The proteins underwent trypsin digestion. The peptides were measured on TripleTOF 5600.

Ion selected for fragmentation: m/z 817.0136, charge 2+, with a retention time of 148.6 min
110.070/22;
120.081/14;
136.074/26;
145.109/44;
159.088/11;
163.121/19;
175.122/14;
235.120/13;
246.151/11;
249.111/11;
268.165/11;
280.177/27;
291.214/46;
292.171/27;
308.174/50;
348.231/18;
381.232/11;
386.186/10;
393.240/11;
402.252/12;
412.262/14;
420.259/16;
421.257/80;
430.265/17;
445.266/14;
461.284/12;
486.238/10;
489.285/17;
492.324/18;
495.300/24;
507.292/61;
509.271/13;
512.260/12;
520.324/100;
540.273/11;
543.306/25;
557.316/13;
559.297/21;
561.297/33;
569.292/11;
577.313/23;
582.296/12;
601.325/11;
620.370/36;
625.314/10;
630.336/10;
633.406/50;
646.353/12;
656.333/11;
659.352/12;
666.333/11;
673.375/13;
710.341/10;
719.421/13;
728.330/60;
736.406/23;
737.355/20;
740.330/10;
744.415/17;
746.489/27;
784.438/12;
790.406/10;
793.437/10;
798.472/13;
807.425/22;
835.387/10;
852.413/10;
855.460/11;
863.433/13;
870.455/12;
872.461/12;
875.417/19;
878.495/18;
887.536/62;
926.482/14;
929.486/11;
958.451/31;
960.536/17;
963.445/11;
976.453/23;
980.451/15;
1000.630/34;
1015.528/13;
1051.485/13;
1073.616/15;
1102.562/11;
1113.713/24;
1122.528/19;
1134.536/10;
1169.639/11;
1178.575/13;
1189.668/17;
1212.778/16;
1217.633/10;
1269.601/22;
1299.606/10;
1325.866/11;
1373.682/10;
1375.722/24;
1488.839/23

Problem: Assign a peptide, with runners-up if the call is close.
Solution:
* [iTRAQ4plex]-YLVLLAPVISEK[iTRAQ4plex] (almost certain)

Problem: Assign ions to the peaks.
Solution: {"immonium Y": 136.074, "tag ion": 145.109, "internal-APV": 268.165, "a(1)": 280.177, "y(1)": 291.214, "b(1)": 308.174, "y(2)-H2O": 402.252, "y(2)": 420.259, "b(2)": 421.257, "y(3)-H2O": 489.285, "a(3)": 492.324, "y(3)": 507.292, "b(3)": 520.324, "y(4)": 620.370, "b(4)": 633.406, "b(5)": 746.489, "y(6)-H2O": 798.472, "y(7)": 887.536, "y(8)": 1000.630, "y(9)": 1113.713, "y(10)": 1212.778, "y(11)": 1325.866}

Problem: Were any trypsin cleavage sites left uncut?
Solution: There are none.

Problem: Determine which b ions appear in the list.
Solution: b1, b2, b3, b4 and b5.

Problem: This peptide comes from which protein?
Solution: Large ribosomal subunit protein uL23 (rplW, B5ELY1), residues 7 to 18.